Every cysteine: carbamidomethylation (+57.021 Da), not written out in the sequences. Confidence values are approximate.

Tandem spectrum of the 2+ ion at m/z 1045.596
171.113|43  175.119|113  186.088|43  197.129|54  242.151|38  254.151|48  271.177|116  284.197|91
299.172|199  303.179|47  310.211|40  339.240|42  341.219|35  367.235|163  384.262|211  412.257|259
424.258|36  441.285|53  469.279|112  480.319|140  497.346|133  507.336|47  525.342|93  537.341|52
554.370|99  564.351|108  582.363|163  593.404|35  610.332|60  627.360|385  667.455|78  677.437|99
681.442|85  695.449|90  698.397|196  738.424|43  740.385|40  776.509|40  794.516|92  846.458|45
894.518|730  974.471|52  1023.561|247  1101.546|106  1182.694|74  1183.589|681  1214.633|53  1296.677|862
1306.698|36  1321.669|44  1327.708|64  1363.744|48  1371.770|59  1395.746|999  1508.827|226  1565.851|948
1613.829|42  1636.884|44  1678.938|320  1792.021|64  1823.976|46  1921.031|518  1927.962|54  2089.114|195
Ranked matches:
1. GAGLLLGIVLCEPVAPQVQR, confident, 99%
Modifications: only the fixed ones; Formula: C93H160N26O26S; Theoretical neutral mass: 2089.1718 Da; Protein's organism: Streptomyces rimosus; Precursor neutral mass: 2089.177 Da; Residues the ladder does not order: G1-G3, P13-V14, P16-V18
Marked peaks:
y1 +R: 175.12
y2 +Q: 303.18
y5 +PQV: 627.36
y6 +A: 698.40
y8 +PV: 894.52
y9 +E: 1023.56
y10 +C: 1183.59
y11 +L: 1296.68
y12 +V: 1395.75
y13 +I: 1508.83
y14 +G: 1565.85
y15 +L: 1678.94
y16 +L: 1792.02
b3 +GAG: 186.09
b4 +L: 299.17
b5 +L: 412.26
b6 +L: 525.34
b7 +G: 582.36
b8 +I: 695.45
b9 +V: 794.52
y5-NH3: 610.33
b6-H2O: 507.34
b7-H2O: 564.35
b8-H2O: 677.44
b9-H2O: 776.51
a4: 271.18
a5: 384.26
a6: 497.35
a7: 554.37
a8: 667.46
internal-GL: 171.11
internal-PV: 197.13
internal-AGL: 242.15
internal-GLL: 284.20

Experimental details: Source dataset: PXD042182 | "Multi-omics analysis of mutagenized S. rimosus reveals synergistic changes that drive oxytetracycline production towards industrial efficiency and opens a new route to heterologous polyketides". The sample analysed here came from Streptomyces rimosus subsp. rimosus. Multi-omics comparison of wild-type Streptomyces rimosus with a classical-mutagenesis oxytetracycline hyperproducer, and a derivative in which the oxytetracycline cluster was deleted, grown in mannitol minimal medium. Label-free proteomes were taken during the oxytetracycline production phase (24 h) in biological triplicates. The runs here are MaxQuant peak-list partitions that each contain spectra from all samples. Conditions of this sample: material: cells. Proteins were subjected to digestion with trypsin. MS/MS acquired on Q Exactive HF. The peak lists were processed by MaxQuant, which moves fragments of known charge to their 1+ m/z.